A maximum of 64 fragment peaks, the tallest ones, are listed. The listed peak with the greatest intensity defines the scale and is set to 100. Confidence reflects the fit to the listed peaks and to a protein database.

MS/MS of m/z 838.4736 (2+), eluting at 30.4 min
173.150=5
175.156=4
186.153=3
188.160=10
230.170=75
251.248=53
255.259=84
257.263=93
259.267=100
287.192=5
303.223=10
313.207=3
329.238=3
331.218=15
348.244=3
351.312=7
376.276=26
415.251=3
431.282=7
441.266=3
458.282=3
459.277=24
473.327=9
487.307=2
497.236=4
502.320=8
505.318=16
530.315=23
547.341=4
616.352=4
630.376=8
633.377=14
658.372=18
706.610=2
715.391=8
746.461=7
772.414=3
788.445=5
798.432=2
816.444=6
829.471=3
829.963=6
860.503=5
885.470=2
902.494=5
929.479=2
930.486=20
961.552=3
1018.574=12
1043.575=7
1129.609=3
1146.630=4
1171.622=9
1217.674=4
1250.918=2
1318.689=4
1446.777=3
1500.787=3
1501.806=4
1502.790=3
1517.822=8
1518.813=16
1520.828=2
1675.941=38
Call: [TMT6plex]-TQAQGTNLQEK[TMT6plex]
Probability correct: 99%
Elemental formula: C65[13C]8H124N18[15N]2O24 | Measured neutral mass: 1674.933 Da | Order not fixed by the main ion series: none
Identified fragments: whole tag = 230.17, a1 = 303.22, b1 = 331.22, y1 = 376.28, a2 = 431.28, b2-18 = 441.27, b2 = 459.28, y2-18 = 487.31, a3 = 502.32, y2 = 505.32, b3 = 530.32, y3-17 = 616.35, a4 = 630.38, y3 = 633.38, b4 = 658.37, b5 = 715.39, y4 = 746.46, a6 = 788.45, b6-18 = 798.43, b6 = 816.44, precursor-18^2+ = 829.47, precursor-17^2+ = 829.96, y5 = 860.50, a7 = 902.49, b7 = 930.49, y6 = 961.55, y7 = 1018.57, b8 = 1043.58, y8-17 = 1129.61, y8 = 1146.63, b9 = 1171.62, y9 = 1217.67, precursor = 1675.94

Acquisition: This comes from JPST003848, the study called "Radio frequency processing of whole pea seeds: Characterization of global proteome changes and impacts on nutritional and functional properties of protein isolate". Organism(s): Lathyrus oleraceus subsp. oleraceus. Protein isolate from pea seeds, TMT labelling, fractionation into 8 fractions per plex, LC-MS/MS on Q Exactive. Recorded for this sample: material: seed protein isolate. The proteins were cleaved with trypsin. The spectra were recorded on Q Exactive.